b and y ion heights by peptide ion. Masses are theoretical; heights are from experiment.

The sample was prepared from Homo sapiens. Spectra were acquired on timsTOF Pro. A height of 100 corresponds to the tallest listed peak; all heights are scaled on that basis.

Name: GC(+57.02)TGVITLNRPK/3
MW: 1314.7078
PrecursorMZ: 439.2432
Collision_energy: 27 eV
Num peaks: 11
400.2667 50 y3
421.2664 36 y7^2
475.1970 26 b5
499.3113 43 y9^2
514.3096 77 y4
549.8351 43 y10^2
627.3937 79 y5
728.4413 100 y6
841.5254 29 y7
940.5938 9 y8
997.6153 24 y9

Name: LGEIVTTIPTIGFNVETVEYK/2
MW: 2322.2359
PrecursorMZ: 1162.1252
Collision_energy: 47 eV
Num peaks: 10
413.2395 100 b4
439.2187 55 y3
512.3079 65 b5
639.3348 95 y5
714.4033 47 b7
827.4873 70 b8
1128.5571 70 y9
1138.6718 83 b11
1185.5786 57 y10
1496.7632 32 y13

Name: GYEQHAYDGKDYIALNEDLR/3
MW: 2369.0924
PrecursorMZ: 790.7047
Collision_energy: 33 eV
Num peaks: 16
615.2521 56 b5
646.3155 78 y5
686.2892 63 b6
703.8674 78 y12^2
714.2968 99 b12^2
759.3995 51 y6
770.8388 82 b13^2
830.4366 88 y7
862.8994 52 b15^2
878.4310 100 y15^2
943.5207 18 y8
946.9605 44 y16^2
964.3795 38 b8
1041.9556 27 b18^2
1106.5841 73 y9
1264.5229 69 b11

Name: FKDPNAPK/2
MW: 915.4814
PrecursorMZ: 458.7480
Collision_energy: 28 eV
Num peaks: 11
244.1656 7 y2
276.1707 16 b2
315.2027 6 y3
391.1976 15 b3
429.2456 19 y4
526.2984 100 y5
602.2933 1 b5
641.3253 98 y6
673.3304 9 b6
769.4203 16 y7
770.3832 5 b7

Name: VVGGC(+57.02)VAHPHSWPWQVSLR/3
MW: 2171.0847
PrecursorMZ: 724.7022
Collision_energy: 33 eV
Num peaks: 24
375.2350 61 y3
439.2211 28 b9^2
443.2507 99 y7^2
474.3035 33 y4
551.2665 35 b11^2
572.2861 36 b6
602.3621 50 y5
643.3232 44 b7
648.3358 55 y10^2
692.8326 50 b13^2
696.8622 57 y11^2
765.3917 35 y12^2
780.3821 25 b8
800.9102 32 y13^2
850.4444 47 y14^2
877.4349 35 b9
885.4941 61 y7
958.9705 24 y16^2
987.4812 100 y17^2
1014.4938 12 b10
1037.0154 34 y18^2
1071.5735 16 y8
1158.6055 21 y9
1295.6643 23 y10

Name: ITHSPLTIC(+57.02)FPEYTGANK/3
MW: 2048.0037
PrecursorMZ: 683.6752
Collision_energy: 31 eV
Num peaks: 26
327.1663 11 y6^2
332.1928 11 y3
352.1979 10 b3
375.7109 8 b7^2
389.2143 10 y4
432.2529 13 b8^2
439.2299 7 b4
440.2140 33 y8^2
490.2620 25 y5
512.2682 16 b9^2
513.7482 11 y9^2
536.2827 16 b5
585.8024 12 b10^2
593.7635 10 y10^2
649.3668 22 b6
650.3055 9 y11^2
653.3253 47 y6
750.4145 34 b7
782.3679 12 y7
863.4985 23 b8
879.4207 100 y8
1023.5292 21 b9
1026.4891 20 y9
1170.5975 3 b10
1186.5198 11 y10
1267.6504 7 b11

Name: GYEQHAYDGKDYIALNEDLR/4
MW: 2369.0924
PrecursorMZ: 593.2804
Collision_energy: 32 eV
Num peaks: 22
221.0921 88 b2
288.2030 35 y2
350.1347 56 b3
380.2034 85 y6^2
403.2299 55 y3
478.1932 56 b4
532.2725 53 y4
615.2521 44 b5
632.7651 65 b11^2
646.3155 100 y5
686.2892 46 b6
714.2968 76 b12^2
759.3995 62 y6
806.3574 47 b14^2
830.4366 13 y7
849.3526 65 b7
943.5207 65 y8
964.3795 44 b8
1021.4010 33 b9
1149.4960 45 b10
1264.5229 30 b11
1427.5862 40 b12